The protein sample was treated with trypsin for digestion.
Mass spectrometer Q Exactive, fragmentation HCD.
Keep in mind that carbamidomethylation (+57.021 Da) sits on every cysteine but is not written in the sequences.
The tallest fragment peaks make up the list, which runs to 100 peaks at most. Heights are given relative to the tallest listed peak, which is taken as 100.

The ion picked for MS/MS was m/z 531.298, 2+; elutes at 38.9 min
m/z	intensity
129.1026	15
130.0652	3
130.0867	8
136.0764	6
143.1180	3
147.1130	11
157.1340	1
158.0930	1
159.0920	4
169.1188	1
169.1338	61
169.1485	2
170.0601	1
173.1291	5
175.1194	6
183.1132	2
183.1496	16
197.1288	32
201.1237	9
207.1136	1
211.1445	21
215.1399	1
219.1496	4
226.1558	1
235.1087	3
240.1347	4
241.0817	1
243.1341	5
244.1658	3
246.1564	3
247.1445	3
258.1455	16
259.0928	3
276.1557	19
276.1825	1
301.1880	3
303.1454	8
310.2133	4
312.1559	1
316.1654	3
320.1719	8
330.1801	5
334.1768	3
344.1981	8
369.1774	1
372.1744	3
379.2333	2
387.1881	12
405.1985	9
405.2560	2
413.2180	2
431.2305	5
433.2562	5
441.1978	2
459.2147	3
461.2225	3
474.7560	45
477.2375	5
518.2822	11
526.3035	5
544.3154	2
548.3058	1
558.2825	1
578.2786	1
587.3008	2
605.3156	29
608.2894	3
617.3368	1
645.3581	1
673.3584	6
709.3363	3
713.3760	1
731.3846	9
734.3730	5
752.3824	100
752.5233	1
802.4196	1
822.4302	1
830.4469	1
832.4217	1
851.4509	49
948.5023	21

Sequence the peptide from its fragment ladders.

Neutral precursor mass: 1060.581 Da, from m/z 531.298 at charge 2+.

y ladder from the C-terminus, baseline water + proton = 19.018:
y1 147.1130: +128.0952 = K
y2 276.1557: +129.0427 = E
y3 405.1985: +129.0428 = a gap consistent with E
y4 518.2822: +113.0837 = L/I
y5 605.3156: +87.0334 = S
y6 752.3824: +147.0668 = F
y7 851.4509: +99.0685 = V
y8 948.5023: +97.0514 = P
From the last y ion to the intact peptide (MH+): 113.09 = L/I

We read the b series from the N-terminus, starting from a proton (1.007):
b2 211.1445: +210.1372 = a mass that would fit L/I + P
b3 310.2133: +99.0688 = V
b5 544.3154: +234.1021 = a mass that would fit A + Y, or F + S, or H + P

From these steps alone: LPVFSL[129.0428]EK. L is written for L/I.

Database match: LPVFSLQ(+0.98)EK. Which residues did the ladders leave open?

129.0428 = Q(+0.98) (calculated 129.043)
Whole peptide: calculated 1060.580 Da, measured 1060.581.

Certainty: 99%
Peak labels: 129.1026 -> y1-H2O, 130.0867 -> y1-NH3, 147.1130 -> y1, 169.1338 -> int. PV-CO, 173.1291 -> int. SL-CO, 183.1132 -> int. SL-H2O, 183.1496 -> a2, 197.1288 -> int. PV, 201.1237 -> int. SL, 207.1136 -> int. FS-CO, 211.1445 -> b2, 215.1399 -> int. LQ(+0.98)-CO, 219.1496 -> int. VF-CO, 235.1087 -> int. FS, 241.0817 -> int. Q(+0.98)E-H2O, 243.1341 -> int. LQ(+0.98), 247.1445 -> int. VF, 258.1455 -> y2-H2O, 259.0928 -> int. Q(+0.98)E, 276.1557 -> y2, 310.2133 -> b3, 316.1654 -> int. VFS-H2O, 334.1768 -> int. VFS, 344.1981 -> int. PVF, 372.1744 -> int. LQ(+0.98)E, 387.1881 -> y3-H2O, 405.1985 -> y3, 431.2305 -> int. PVFS, 474.7560 -> y8^2, 477.2375 -> int. FSLQ(+0.98), 518.2822 -> y4, 526.3035 -> b5-H2O, 544.3154 -> b5, 587.3008 -> y5-H2O, 605.3156 -> y5, 673.3584 -> int. PVFSLQ(+0.98), 734.3730 -> y6-H2O, 752.3824 -> y6, 851.4509 -> y7, 948.5023 -> y8